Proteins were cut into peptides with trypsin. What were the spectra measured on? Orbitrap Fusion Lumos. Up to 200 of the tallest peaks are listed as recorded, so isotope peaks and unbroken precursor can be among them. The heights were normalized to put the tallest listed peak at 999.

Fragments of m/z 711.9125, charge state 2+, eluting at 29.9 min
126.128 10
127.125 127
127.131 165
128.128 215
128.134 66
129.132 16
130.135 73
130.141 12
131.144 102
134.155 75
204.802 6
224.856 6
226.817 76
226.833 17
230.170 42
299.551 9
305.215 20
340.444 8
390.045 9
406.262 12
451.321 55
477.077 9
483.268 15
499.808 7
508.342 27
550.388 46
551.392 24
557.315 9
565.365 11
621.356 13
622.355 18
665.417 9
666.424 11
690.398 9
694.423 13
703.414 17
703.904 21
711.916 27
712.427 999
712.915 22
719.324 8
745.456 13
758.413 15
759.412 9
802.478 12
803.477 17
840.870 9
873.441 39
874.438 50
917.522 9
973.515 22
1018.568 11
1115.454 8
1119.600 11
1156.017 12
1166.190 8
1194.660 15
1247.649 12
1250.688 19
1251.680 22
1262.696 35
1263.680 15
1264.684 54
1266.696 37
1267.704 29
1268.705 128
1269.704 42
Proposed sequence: [+304.2071]-TTNHDVK[+304.2071] (98%)
Theoretical neutral mass: 1421.8124 Da | Share of listed intensity explained: 37% | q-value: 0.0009 | Precursor neutral mass: 1421.810 Da | Order not shown by the fragments: T2-N3
Labelled peaks: 126.128: reporter ion | 127.125: reporter ion | 127.131: reporter ion | 128.128: reporter ion | 128.134: reporter ion | 129.132: reporter ion | 130.135: reporter ion | 130.141: reporter ion | 131.144: reporter ion | 134.155: reporter ion | 305.215: intact tag | 406.262: b1 | 451.321: y1 | 550.388: y2 | 551.392: y2 isotope | 621.356: b3 | 665.417: y3 | 711.916: precursor^2 | 758.413: b4 | 759.412: b4 isotope | 802.478: y4 | 873.441: b5